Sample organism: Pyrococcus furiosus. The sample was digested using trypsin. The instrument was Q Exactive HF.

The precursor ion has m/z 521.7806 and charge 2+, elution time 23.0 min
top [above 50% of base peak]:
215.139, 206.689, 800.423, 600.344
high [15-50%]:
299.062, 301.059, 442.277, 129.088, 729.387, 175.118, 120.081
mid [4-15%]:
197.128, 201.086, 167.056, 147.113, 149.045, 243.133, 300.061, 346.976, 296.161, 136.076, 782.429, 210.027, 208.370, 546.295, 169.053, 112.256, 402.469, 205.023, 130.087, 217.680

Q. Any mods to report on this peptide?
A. No modification to report.

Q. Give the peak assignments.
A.
  175.118 y1+
  442.277 y4+
  600.344 y6+
  729.387 y7+
  800.423 y8+
  243.133 b2+
  296.161 b3-H2O+
  215.139 a2+
  201.086 int AE

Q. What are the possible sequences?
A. EIAEGTPLGR
Certainty: firm

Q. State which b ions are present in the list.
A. b2.

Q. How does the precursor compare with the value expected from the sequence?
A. The computed m/z is 521.7800; the error is therefore +1.1 ppm.

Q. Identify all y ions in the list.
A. y1, y4, y6, y7 and y8.

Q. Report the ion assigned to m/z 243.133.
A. The peak at m/z 243.133 is b2+: the first 2 residues (EI), charge 1+.